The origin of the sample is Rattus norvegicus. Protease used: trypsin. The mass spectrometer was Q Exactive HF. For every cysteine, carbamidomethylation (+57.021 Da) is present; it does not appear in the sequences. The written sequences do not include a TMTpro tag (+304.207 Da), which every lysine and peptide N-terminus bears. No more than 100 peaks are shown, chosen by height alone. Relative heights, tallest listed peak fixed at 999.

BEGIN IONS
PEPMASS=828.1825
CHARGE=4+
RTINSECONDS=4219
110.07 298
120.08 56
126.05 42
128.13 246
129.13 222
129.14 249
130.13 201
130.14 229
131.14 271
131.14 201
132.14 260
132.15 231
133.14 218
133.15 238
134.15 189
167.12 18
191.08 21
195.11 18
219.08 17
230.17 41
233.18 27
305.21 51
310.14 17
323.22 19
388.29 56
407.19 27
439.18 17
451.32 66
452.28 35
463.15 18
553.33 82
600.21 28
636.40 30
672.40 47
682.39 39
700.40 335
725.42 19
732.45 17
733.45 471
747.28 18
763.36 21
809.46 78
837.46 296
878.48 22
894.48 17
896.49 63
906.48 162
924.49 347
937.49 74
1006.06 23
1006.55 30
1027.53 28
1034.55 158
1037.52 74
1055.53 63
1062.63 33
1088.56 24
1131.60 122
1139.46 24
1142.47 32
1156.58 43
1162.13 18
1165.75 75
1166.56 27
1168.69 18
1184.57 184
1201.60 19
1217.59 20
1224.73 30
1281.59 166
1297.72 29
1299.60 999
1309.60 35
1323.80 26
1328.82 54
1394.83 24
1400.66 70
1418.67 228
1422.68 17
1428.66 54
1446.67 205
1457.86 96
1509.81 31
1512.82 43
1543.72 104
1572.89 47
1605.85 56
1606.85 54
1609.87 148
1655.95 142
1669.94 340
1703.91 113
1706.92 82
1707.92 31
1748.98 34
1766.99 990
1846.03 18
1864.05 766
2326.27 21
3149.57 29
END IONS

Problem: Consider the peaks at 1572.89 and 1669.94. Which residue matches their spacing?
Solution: Observed 97.05, residue mass 97.05, matched to proline (P).

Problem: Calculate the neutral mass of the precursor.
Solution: 3308.701 Da = 4 × (m/z − 1.00728).

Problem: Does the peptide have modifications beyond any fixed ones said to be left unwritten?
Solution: No, none to report.

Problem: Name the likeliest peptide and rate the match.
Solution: FTFHSMEDFPPPDEYKPGQK
Conf.: 0.99

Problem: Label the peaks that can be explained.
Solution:
451.32	y1
636.40	y3
733.45	y4
1165.75	y5
1328.82	y6
1457.86	y7
1572.89	y8
1669.94	y9
1766.99	y10
1864.05	y11
1006.06	y12++
452.28	b1
553.33	b2
700.40	b3
837.46	b4
924.49	b5
1055.53	b6
1184.57	b7
1299.60	b8
1446.67	b9
1543.72	b10
1748.98	y10-H2O
1846.03	y11-H2O
682.39	b3-H2O
906.48	b5-H2O
1037.52	b6-H2O
1166.56	b7-H2O
1281.59	b8-H2O
1428.66	b9-H2O
763.36	b10-H2O++
672.40	a3
809.46	a4
896.49	a5
1027.53	a6
1156.58	a7
1418.67	a9
167.12	internal-PP-CO
191.08	internal-SM-CO
195.11	internal-PP
219.08	internal-SM
310.14	internal-PPD
407.19	internal-PPPD
439.18	internal-PPDE
463.15	internal-SMED
725.42	internal-EYK
937.49	internal-PDEYK
1034.55	internal-PPDEYK
110.07	immonium H
120.08	immonium F
305.21	tag ion
128.13	tag reporter
129.13	tag reporter
129.14	tag reporter
130.13	tag reporter
130.14	tag reporter
131.14	tag reporter
131.14	tag reporter
132.14	tag reporter
132.15	tag reporter
133.14	tag reporter
133.15	tag reporter
134.15	tag reporter
1006.55	y12++ iso1

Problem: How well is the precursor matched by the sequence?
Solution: Referenced to the computed m/z of 828.1822, the error is +0.3 ppm.

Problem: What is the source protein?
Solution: WAS/WASL-interacting protein family member 3 (Wipf3, Q9Z0G8), residues 425 to 444.

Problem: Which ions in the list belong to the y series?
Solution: y1, y3, y4, y5, y6, y7, y8, y9, y10, y11 and y12.